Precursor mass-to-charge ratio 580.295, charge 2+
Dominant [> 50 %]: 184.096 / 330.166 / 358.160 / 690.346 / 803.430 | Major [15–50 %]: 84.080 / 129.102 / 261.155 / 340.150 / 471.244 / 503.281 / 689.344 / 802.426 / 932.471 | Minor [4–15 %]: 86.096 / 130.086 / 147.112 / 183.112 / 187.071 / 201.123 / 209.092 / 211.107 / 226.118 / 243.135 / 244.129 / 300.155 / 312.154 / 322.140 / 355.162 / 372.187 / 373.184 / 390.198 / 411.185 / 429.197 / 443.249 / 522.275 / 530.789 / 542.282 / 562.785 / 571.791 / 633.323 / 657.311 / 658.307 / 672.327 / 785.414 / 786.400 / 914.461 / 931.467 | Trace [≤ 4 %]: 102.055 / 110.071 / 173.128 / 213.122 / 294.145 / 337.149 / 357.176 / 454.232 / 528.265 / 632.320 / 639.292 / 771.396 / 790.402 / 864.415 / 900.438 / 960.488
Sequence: IEDLIADENK [99%]
Chemical formula: C49H82N12O20 | Calculated mass: 1158.5768 Da | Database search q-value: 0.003 | Observed mass: 1158.575 Da | Residues whose order the peaks leave open: I1-E2, I5-D7
Fragment matches: 84.080 imm. K-NH3; 86.096 imm. L/I; 102.055 imm. E; 129.102 y1-H2O+; 130.086 y1-NH3+; 147.112 y1+; 187.071 AD internal; 243.135 b2+; 244.129 y2-NH3+; 261.155 y2+; 300.155 IAD internal; 330.166 a3+; 340.150 b3-H2O+; 358.160 b3+; 372.187 y3-H2O+; 390.198 y3+; 429.197 IADE internal; 443.249 a4+; 471.244 b4+; 689.344 y6+; 802.426 y7+; 900.438 y8-NH3+

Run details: The sample comes from Arabidopsis thaliana. Conditions of this sample: genotype: DCS3 overexpression (HA tag); treatment: immunoprecipitation bait DCS3 (HA tag). The protease here was trypsin. Instrument and fragmentation method: Orbitrap Fusion, HCD.